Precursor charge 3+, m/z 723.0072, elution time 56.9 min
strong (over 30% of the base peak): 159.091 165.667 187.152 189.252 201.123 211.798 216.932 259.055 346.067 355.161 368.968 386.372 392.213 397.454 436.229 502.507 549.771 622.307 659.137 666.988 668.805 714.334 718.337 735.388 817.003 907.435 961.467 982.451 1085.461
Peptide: VTDTDTVVPEQSC[Carbamidomethyl]LWGFGR [90%]
PTMs: carbamidomethylation on C13 | Error: -2.5 ppm | Backbone bonds with an ion: 7 of 18 | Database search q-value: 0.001 | Order not shown by the fragments: V1-T2, D3-V7, P9-Q11, S12-C13, G16-R19
Peak labels:
imm(W): 159.09
b2: 201.12
int PEQ: 355.16
y4: 436.23
y5: 622.31
y11++: 668.81
b7-H2O: 714.33
y12++: 718.34
y6: 735.39
y8: 982.45

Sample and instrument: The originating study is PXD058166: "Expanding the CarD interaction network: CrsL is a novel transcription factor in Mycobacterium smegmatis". The specimen is from Mycolicibacterium smegmatis. Experimental condition: material: cells; genotype: CarD-FLAG; treatment: anhydrotetracycline induction; dose: 1 ng/mL anhydrotetracycline; time: exponential phase (6 h); medium: Middlebrook 7H9 with 0.2% glycerol and 0.05% Tween 80; extract: anti-FLAG immunoprecipitation eluate. Digested with trypsin. The measurements used Orbitrap Fusion Lumos as the mass spectrometer and HCD for fragmentation.